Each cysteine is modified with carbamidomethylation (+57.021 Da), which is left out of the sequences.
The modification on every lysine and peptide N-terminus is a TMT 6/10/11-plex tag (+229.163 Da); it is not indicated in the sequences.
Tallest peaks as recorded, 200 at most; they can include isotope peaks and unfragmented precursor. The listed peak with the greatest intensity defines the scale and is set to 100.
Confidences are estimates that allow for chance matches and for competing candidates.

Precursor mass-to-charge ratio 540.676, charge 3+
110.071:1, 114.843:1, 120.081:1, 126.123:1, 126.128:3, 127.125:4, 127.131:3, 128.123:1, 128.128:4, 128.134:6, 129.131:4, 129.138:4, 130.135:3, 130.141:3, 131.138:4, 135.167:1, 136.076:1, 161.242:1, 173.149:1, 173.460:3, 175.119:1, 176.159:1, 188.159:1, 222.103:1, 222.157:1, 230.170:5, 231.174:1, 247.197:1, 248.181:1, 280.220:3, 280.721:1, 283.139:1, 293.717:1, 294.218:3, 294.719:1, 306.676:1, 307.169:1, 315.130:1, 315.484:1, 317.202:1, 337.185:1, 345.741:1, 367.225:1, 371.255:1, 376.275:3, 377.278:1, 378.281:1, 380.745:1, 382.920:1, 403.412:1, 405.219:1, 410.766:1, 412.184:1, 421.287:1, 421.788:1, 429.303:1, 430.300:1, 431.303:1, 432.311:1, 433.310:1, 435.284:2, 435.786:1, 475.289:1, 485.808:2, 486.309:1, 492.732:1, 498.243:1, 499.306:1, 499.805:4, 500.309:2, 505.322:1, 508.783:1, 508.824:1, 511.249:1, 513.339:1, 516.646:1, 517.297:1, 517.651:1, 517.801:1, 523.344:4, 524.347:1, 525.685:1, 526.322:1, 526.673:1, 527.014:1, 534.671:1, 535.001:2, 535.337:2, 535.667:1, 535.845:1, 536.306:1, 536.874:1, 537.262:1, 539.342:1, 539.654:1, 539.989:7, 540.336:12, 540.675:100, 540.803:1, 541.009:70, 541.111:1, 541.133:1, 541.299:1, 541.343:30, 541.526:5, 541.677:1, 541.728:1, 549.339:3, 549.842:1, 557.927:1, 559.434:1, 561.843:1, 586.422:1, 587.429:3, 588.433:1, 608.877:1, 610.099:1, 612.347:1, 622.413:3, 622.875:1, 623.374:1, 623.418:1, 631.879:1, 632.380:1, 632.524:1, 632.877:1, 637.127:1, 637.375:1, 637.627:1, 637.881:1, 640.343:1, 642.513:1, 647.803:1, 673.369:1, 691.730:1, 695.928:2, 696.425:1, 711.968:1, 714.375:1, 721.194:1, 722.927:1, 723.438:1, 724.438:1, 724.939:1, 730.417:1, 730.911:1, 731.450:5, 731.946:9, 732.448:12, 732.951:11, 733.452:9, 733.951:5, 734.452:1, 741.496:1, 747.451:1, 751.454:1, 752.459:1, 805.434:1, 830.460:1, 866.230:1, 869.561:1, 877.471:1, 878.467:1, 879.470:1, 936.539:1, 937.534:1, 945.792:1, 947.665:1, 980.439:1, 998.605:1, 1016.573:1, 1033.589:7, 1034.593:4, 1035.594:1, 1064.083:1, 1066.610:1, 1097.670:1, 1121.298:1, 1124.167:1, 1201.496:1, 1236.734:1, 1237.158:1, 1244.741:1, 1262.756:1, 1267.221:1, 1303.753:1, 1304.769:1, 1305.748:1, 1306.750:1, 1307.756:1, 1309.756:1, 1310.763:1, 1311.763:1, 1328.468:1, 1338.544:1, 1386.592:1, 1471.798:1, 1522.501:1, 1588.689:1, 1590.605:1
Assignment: KPGQEVFK, secure
PTMs: only the fixed ones
Molecular formula: C67[13C]12H129N14[15N]3O18
Theoretical neutral mass: 1619.0015 Da
Intensity explained: 62%
Bond coverage: 7 of 7
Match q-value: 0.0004
Residues whose order the peaks leave open: none
Peaks accounted for: 120.081 = imm. F, 126.123 = tag reporter, 126.128 = tag reporter, 127.125 = tag reporter, 127.131 = tag reporter, 128.123 = tag reporter, 128.128 = tag reporter, 128.134 = tag reporter, 129.131 = tag reporter, 129.138 = tag reporter, 130.135 = tag reporter, 130.141 = tag reporter, 131.138 = tag reporter, 230.170 = intact tag, 231.174 = intact tag+i, 283.139 = int. PGQ, 294.218 = b1^2, 294.719 = b1^2+i, 315.130 = int. GQE, 367.225 = y4-18^2, 371.255 = b3^2, 376.275 = y1, 377.278 = y1+i, 378.281 = y1+2i, 412.184 = int. PGQE, 435.284 = b4^2, 435.786 = b4^2+i, 499.805 = b5^2, 500.309 = b5^2+i, 508.783 = y7-17^2, 511.249 = int. PGQEV, 517.297 = y7^2, 517.801 = y7^2+i, 523.344 = y2, 524.347 = y2+i, 534.671 = precursor-18^3, 535.001 = precursor-17^3, 535.337 = precursor-17^3+i, 535.667 = precursor-17^3+2i, 540.675 = precursor^3, 541.009 = precursor^3+i, 549.339 = b6^2, 549.842 = b6^2+i, 559.434 = a1, 587.429 = b1, 588.433 = b1+i, 622.413 = y3, 622.875 = b7^2, 623.374 = b7^2+i, 623.418 = y3+i, 741.496 = b3, 751.454 = y4, 752.459 = y4+i, 869.561 = b4, 936.539 = y6, 937.534 = y6+i, 998.605 = b5, 1033.589 = y7, 1034.593 = y7+i, 1035.594 = y7+2i, 1097.670 = b6, 1244.741 = b7

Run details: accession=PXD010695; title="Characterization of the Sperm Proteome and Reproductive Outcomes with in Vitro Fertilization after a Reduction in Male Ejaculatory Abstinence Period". The sample was sourced from Homo sapiens. Recorded for this sample: material: sperm from semen; clinical group: normal. The proteins underwent trypsin digestion. Peptides were fragmented with HCD and the spectra were recorded on Orbitrap Fusion.